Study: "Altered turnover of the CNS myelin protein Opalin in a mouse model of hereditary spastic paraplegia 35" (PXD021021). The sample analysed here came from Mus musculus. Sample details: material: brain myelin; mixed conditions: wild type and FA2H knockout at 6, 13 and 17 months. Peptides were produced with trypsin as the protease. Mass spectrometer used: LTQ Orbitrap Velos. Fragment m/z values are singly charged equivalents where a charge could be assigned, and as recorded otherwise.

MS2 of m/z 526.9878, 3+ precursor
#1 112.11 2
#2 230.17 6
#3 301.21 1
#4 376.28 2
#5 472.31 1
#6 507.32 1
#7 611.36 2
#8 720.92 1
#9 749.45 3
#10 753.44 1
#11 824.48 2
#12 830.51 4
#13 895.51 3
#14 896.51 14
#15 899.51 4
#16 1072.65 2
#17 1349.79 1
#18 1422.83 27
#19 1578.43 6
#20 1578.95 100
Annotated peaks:
ion	m/z
p	1578.95
tag ion	230.17
b3	830.51
y4	749.45
y1	376.28
y6²⁺	611.36
b5	1072.65
b4²⁺	472.31
y2	507.32
Best hit: (+229.16)-QK(+229.16)DLEMK(+229.16)
Reliability: 90%
Competing matches: -
Modifications: a TMT 6/10/11-plex tag on the N-terminus, a TMT 6/10/11-plex tag on K2 and a TMT 6/10/11-plex tag on K7
Chemical formula: C61[13C]12H126N13[15N]3O19S
Calculated monoisotopic mass: 1577.9419 Da
Precursor error: -0.2 ppm
Share of listed intensity explained: 66%
Cleavages seen: 5 of 6
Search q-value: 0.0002
Protein: Growth arrest-specific protein 7 (Gas7, Q60780)
Position in protein: 292-298
Neutral mass: 1577.942 Da